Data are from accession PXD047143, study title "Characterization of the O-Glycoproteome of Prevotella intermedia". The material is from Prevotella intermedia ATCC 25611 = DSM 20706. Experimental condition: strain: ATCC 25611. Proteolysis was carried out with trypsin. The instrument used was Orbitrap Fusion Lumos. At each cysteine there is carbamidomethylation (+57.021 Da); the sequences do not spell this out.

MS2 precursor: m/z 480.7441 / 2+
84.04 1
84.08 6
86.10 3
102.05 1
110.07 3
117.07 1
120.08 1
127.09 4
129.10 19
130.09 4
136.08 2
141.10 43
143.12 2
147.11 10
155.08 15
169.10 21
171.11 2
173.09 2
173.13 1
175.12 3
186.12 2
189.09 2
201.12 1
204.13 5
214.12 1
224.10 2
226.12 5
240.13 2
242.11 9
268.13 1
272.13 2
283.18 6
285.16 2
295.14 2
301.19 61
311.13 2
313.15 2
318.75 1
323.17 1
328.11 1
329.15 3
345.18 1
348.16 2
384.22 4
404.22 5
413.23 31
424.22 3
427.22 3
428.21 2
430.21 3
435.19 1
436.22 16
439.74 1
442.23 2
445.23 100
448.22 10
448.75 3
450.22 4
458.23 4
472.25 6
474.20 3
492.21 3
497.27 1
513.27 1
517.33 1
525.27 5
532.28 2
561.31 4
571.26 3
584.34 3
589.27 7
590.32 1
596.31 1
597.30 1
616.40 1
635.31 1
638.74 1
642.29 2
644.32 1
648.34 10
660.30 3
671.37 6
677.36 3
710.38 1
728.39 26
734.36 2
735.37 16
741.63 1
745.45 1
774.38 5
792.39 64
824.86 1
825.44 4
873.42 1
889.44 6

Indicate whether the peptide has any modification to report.
Yes (oxidation on M7).

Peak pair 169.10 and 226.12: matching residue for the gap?
Spacing 57.02 -> glycine (G), residue mass 57.02.

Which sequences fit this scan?
APGSSIM[Oxidation]PGK [firm, 99%]

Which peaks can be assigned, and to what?
84.08 -> Imm-K-NH3, 86.10 -> Imm-L/I, 127.09 -> int PG-CO, 129.10 -> y1-H2O, 130.09 -> y1-NH3, 141.10 -> a2, 147.11 -> y1, 155.08 -> int PG, 169.10 -> b2, 173.13 -> int SI-CO, 186.12 -> y2-H2O, 201.12 -> int SI, 204.13 -> y2, 224.10 -> int PGS-H2O, 226.12 -> b3, 242.11 -> int PGS, 283.18 -> y3-H2O, 285.16 -> a4, 295.14 -> b4-H2O, 301.19 -> y3, 313.15 -> b4, 329.15 -> int PGSS, 345.18 -> int GSSI, 348.16 -> int SIM[Oxidation], 384.22 -> y4-CH4SO, 413.23 -> y9-CH4SO++, 430.21 -> y4-H2O, 435.19 -> int SSIM[Oxidation], 436.22 -> y9-H2O++, 442.23 -> int PGSSI, 445.23 -> y9++, 448.22 -> y4, 448.75 -> precursor-CH4SO++, 513.27 -> b6, 561.31 -> y5, 584.34 -> y6-CH4SO, 589.27 -> int PGSSIM[Oxidation], 596.31 -> b7-CH4SO, 642.29 -> b7-H2O, 648.34 -> y6, 660.30 -> b7, 671.37 -> y7-CH4SO, 728.39 -> y8-CH4SO, 735.37 -> y7, 774.38 -> y8-H2O, 792.39 -> y8, 825.44 -> y9-CH4SO, 889.44 -> y9

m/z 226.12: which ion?
At m/z 226.12 the ion is b3, which denotes the first 3 residues (APG), charge 1+.

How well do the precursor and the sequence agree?
theoretical_mz=480.7446; error=-1.0 ppm.

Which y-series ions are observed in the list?
y1, y2, y3, y4, y5, y6, y7, y8 and y9.